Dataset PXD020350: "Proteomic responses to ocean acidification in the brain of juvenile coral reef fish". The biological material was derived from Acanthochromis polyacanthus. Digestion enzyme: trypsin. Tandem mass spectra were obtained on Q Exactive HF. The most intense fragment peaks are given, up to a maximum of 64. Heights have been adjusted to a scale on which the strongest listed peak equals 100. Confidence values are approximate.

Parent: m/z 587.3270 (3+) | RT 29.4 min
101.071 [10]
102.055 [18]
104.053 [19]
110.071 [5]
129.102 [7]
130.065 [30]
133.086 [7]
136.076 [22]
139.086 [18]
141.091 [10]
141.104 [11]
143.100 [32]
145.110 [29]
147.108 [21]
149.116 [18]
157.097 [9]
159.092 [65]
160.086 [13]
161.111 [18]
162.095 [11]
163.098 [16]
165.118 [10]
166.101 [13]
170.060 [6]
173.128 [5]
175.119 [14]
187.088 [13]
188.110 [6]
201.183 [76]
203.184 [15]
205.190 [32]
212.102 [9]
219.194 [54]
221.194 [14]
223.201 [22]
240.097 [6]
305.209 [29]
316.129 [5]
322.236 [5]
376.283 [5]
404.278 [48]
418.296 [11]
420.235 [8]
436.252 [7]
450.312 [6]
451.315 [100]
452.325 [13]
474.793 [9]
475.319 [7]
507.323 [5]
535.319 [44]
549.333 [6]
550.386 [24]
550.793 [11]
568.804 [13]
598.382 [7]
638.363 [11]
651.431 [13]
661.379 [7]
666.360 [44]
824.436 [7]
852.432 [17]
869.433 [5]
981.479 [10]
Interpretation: [iTRAQ8plex]-VMMWEQTVK[iTRAQ8plex] (0.99)
Mods: an iTRAQ 8-plex tag on the N-terminus and an iTRAQ 8-plex tag on K9 | Precursor mass error: -1.7 ppm | Explained intensity: 40% | Backbone bonds with an ion: 8 of 8 | Precursor neutral mass: 1758.959 Da
What each peak is: [(451.32, "y1"), (550.39, "y2"), (651.43, "y3"), (404.28, "b1"), (535.32, "b2"), (666.36, "b3"), (852.43, "b4"), (981.48, "b5"), (376.28, "a1"), (507.32, "a2"), (638.36, "a3"), (101.07, "immonium Q"), (102.06, "immonium E"), (104.05, "immonium M"), (159.09, "immonium W"), (305.21, "whole tag")]